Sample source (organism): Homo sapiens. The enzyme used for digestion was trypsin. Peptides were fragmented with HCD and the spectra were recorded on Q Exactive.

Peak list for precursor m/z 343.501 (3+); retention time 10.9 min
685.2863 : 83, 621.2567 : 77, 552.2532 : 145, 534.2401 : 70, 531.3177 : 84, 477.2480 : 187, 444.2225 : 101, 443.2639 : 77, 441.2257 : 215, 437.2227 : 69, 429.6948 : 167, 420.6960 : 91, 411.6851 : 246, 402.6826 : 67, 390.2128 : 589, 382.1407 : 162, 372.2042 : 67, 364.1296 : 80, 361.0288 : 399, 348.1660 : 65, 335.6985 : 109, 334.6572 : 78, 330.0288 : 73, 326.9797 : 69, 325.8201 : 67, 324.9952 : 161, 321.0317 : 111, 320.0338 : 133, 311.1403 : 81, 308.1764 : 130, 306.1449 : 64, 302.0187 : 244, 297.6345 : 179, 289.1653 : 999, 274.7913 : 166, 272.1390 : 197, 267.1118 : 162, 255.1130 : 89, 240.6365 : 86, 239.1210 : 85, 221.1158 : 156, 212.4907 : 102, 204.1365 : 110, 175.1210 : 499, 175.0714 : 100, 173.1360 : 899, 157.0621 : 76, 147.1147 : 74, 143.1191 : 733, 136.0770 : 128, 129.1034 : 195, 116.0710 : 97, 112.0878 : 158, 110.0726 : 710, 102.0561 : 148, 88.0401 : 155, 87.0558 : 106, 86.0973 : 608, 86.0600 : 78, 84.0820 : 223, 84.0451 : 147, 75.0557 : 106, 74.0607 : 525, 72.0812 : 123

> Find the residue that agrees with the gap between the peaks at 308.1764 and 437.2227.
That is a gap of 129.0463, so it matches glutamate (E) (residue mass 129.0426).

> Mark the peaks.
* 74.0607 = Imm-T
* 84.0451 = Imm-E-H2O
* 86.0973 = Imm-L/I
* 87.0558 = Imm-N
* 88.0401 = Imm-D
* 102.0561 = Imm-E
* 110.0726 = Imm-H
* 112.0878 = Imm-R-NH3
* 143.1191 = a2
* 175.1210 = y1
* 267.1118 = internal-HE
* 272.1390 = y2-NH3
* 289.1653 = y2
* 308.1764 = b3
* 311.1403 = b6-H2O++
* 364.1296 = internal-HED-H2O
* 372.2042 = y3-H2O
* 382.1407 = internal-HED
* 390.2128 = y3
* 429.6948 = y7++
* 437.2227 = b4
* 477.2480 = y4
* 534.2401 = b5-H2O
* 552.2532 = b5

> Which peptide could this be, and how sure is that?
GIHEDSTNR (prob. 99%)

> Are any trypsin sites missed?
Missed cleavages: none.

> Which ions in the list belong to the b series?
b3, b4 and b5.